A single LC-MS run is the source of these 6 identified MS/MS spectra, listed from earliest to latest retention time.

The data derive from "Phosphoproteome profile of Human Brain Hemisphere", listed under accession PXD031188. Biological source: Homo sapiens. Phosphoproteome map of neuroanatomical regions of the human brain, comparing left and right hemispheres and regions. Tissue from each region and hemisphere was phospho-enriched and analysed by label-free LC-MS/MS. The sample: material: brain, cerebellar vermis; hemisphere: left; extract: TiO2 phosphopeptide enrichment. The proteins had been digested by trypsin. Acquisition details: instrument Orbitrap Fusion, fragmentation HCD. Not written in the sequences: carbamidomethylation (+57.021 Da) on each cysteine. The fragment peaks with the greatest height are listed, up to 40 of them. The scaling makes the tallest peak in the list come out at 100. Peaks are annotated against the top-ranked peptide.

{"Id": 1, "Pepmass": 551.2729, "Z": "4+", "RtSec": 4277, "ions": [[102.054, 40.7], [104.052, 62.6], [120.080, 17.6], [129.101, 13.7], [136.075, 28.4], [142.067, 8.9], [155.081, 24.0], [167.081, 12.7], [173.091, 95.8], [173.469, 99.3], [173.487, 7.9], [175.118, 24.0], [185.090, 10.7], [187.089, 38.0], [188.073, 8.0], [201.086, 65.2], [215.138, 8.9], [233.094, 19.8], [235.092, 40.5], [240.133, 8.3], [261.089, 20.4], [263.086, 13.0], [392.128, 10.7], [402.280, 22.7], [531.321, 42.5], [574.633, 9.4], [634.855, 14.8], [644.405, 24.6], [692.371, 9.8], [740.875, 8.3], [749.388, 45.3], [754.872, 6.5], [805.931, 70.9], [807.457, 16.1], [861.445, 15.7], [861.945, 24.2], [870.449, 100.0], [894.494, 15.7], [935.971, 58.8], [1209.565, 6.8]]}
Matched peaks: {"y1": 175.118, "y3": 402.280, "y4": 531.321, "y5": 644.405, "y7": 894.494, "y10++": 634.855, "y11++": 692.371, "y12++": 749.388, "y13++": 805.931, "y14++": 870.449, "y15++": 935.971, "b2": 201.086, "y12-NH3++": 740.875, "y14-H2O++": 861.445, "y14-NH3++": 861.945, "a2": 173.091, "internal EM-CO": 233.094, "internal MM-CO": 235.092, "internal EM": 261.089, "internal MM": 263.086, "internal EMM": 392.128, "Imm-E": 102.054, "Imm-M": 104.052, "Imm-F": 120.080, "Imm-Y": 136.075}
Best match: AEMMELNDRFASYIEKVR (firm)
Cleavages seen: 12 of 17; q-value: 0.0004; Organism: Homo sapiens; Precursor neutral mass: 2201.062 Da

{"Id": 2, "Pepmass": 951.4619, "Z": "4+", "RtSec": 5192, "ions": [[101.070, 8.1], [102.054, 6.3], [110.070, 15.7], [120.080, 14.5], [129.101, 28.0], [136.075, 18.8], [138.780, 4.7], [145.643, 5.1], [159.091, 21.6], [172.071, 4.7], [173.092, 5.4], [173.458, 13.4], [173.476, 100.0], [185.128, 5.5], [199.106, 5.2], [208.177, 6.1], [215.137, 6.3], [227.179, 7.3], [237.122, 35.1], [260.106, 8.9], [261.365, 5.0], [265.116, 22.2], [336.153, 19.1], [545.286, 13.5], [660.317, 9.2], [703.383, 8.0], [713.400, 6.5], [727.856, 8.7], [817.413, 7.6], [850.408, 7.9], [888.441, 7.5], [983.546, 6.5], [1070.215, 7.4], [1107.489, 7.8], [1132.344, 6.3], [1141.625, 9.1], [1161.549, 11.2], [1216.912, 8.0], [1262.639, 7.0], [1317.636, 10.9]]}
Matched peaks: {"y6": 703.383, "y7": 817.413, "y8": 888.441, "y10": 1161.549, "y12": 1317.636, "y13++": 727.856, "y21++": 1107.489, "b2": 265.116, "b3": 336.153, "y9-H2O": 983.546, "a2": 237.122, "internal MGA": 260.106, "Imm-E": 102.054, "Imm-H": 110.070, "Imm-Y": 136.075, "Imm-W": 159.091}
Best match: TYAIMISRPAWLWGAEMGANEHGVCIANEAINTR (good)
Cleavages seen: 9 of 33; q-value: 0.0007; Organism: Homo sapiens; Precursor neutral mass: 3801.818 Da

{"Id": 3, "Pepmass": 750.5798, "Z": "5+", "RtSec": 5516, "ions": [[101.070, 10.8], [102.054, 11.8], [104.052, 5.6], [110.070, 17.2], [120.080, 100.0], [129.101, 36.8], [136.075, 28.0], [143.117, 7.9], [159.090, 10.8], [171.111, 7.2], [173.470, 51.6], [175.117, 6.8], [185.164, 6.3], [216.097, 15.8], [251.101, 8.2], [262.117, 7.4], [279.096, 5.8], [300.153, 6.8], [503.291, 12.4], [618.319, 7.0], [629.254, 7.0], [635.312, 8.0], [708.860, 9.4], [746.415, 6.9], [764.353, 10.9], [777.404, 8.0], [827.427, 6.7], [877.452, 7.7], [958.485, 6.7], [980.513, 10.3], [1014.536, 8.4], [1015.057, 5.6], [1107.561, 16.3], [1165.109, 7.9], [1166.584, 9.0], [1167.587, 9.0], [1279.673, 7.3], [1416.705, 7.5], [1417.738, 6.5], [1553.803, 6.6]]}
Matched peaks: {"y1": 175.117, "y4": 503.291, "y5": 618.319, "y6": 746.415, "y8": 980.513, "y9": 1166.584, "y10": 1279.673, "y11++": 708.860, "y12": 1553.803, "y12++": 777.404, "y16++": 1014.536, "y18++": 1107.561, "b5": 629.254, "a1": 101.070, "internal AV-CO": 143.117, "internal AV": 171.111, "internal SQ": 216.097, "internal GGF": 262.117, "internal EAV": 300.153, "Imm-E": 102.054, "Imm-H": 110.070, "Imm-F": 120.080, "Imm-Y": 136.075, "Imm-W": 159.090, "y9 isotope": 1167.587}
Best match: QENQEAVGGFFSQIGELYVVHHLWAYKDLQSR (good)
Cleavages seen: 12 of 31; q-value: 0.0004; Organism: Homo sapiens; Precursor neutral mass: 3747.863 Da

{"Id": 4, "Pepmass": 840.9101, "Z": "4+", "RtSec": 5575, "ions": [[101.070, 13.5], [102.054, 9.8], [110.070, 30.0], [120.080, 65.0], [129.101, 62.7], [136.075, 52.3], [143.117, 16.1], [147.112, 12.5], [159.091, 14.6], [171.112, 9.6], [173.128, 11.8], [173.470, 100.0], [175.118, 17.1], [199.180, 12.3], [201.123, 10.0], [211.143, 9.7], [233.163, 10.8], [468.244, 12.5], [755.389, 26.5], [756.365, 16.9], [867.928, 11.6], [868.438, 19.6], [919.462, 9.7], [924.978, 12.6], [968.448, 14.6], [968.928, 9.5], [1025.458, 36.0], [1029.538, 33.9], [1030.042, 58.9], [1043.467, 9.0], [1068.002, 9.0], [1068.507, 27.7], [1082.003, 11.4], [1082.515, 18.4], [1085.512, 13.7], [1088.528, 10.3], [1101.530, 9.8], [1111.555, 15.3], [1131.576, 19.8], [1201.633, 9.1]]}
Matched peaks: {"y1": 147.112, "y4": 468.244, "y7": 755.389, "y10": 1085.512, "b9": 1088.528, "b10": 1201.633, "b16++": 968.448, "b17++": 1025.458, "b18++": 1082.003, "y1-H2O": 129.101, "y10-NH3": 1068.507, "a2": 233.163, "Imm-Q": 101.070, "Imm-E": 102.054, "Imm-H": 110.070, "Imm-F": 120.080, "Imm-Y": 136.075}
Best match: LFDLRADQELMTYSHDNIICGITSVSFSK (good)
Cleavages seen: 9 of 28; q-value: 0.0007; Organism: Homo sapiens; Precursor neutral mass: 3359.611 Da

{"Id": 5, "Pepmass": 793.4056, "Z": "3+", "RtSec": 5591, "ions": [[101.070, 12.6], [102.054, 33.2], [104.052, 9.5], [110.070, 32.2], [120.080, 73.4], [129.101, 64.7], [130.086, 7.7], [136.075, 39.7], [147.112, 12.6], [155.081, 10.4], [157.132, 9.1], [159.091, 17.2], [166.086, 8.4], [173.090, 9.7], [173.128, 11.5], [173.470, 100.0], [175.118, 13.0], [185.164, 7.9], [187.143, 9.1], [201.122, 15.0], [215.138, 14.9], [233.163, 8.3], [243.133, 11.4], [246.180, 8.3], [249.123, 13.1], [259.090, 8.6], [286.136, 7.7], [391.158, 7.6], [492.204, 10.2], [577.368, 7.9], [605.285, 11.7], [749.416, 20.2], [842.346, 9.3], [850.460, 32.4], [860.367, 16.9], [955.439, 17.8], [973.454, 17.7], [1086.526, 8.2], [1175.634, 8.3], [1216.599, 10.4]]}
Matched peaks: {"y1": 147.112, "y2": 246.180, "y5": 577.368, "y7": 749.416, "y8": 850.460, "b3": 391.158, "b7": 860.367, "b8": 973.454, "b9": 1086.526, "y1-H2O": 129.101, "y1-NH3": 130.086, "b7-H2O": 842.346, "b8-H2O": 955.439, "a1": 102.054, "a2": 249.123, "internal IT-CO": 187.143, "internal IT": 215.138, "internal LE": 243.133, "internal EE": 259.090, "Imm-Q": 101.070, "Imm-H": 110.070, "Imm-F": 120.080}
Best match: EFNGQHFILEEAITGDFALVK (good)
Cleavages seen: 9 of 20; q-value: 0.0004; Organism: Homo sapiens; Precursor neutral mass: 2377.195 Da

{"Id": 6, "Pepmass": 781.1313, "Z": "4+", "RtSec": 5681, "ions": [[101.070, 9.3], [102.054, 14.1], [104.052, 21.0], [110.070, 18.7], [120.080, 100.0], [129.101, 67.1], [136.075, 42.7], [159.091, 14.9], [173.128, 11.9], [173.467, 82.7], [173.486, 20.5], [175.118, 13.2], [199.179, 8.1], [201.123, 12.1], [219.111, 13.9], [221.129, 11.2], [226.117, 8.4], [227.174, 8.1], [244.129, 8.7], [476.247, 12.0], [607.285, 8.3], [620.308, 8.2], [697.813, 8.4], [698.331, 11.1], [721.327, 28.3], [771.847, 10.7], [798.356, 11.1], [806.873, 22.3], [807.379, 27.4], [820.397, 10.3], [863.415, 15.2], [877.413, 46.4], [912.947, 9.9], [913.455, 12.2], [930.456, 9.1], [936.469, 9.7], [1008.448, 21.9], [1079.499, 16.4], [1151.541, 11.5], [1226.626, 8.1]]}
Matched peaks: {"y1": 175.118, "y4": 476.247, "y5": 607.285, "y6": 721.327, "y7": 820.397, "y8": 877.413, "y9": 1008.448, "y10": 1079.499, "b10": 1151.541, "b12++": 697.813, "b14++": 806.873, "b15++": 863.415, "b16++": 912.947, "b4-H2O++": 221.129, "b14-NH3++": 798.356, "internal FA": 219.111, "internal KD": 244.129, "Imm-E": 102.054, "Imm-M": 104.052, "Imm-F": 120.080, "Imm-Y": 136.075, "b14++ isotope": 807.379, "b16++ isotope": 913.455}
Best match: KSKDVVDYSEENFAIVFAAMGVNMETAR (good)
Cleavages seen: 13 of 27; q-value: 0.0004; Organism: Homo sapiens; Precursor neutral mass: 3120.496 Da